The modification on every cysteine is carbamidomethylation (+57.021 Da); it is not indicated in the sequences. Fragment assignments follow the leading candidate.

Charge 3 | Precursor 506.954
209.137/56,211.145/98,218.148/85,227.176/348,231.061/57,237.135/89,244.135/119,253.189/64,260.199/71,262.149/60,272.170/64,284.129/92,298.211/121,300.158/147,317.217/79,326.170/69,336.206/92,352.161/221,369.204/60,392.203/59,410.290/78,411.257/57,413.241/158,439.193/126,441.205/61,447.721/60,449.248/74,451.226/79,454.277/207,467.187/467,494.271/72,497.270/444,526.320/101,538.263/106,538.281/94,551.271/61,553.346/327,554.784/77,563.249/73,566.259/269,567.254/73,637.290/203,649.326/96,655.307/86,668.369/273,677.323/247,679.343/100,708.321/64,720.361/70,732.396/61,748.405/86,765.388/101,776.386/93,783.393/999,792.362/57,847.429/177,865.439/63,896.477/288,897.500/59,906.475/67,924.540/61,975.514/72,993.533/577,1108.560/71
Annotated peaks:
218.15  y(2) +AK
317.22  y(3) +V
454.28  y(4) +H
553.35  y(5) +V
668.37  y(6) +D
783.39  y(7) +N(deam)
392.20  y(7)++
896.48  y(8) +L
993.53  y(9) +P
497.27  y(9)++
1108.56  y(10) +D
554.78  y(10)++
227.18  b(2) +LL
298.21  b(3) +A
526.32  b(5) +LD
765.39  y(7)-H2O
975.51  y(9)-H2O
209.14  internal VH-CO
211.15  internal PL
231.06  internal N(deam)D
237.14  internal VH
326.17  internal LDP
352.16  internal DVH
413.24  internal LALD
451.23  internal DVHV
467.19  internal N(deam)DVH
677.32  internal PLN(deam)DVH
Peptide matches:
1) LLALDPLN(deam)DVHVAK 99%
Elemental formula: C69H115N17O21
Theoretical neutral mass: 1517.8453 Da
From protein: L-galactono-1,4-lactone dehydrogenase, mitochondrial (GLDH, Q9SU56)
Protein positions: 399-412
Species: Arabidopsis thaliana
Neutral mass: 1517.840 Da

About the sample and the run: The analysed material came from Arabidopsis thaliana. The sample: extract: IgG bead affinity purification, in-gel tryptic digest. The proteins had been digested by trypsin. Instrument used: maXis.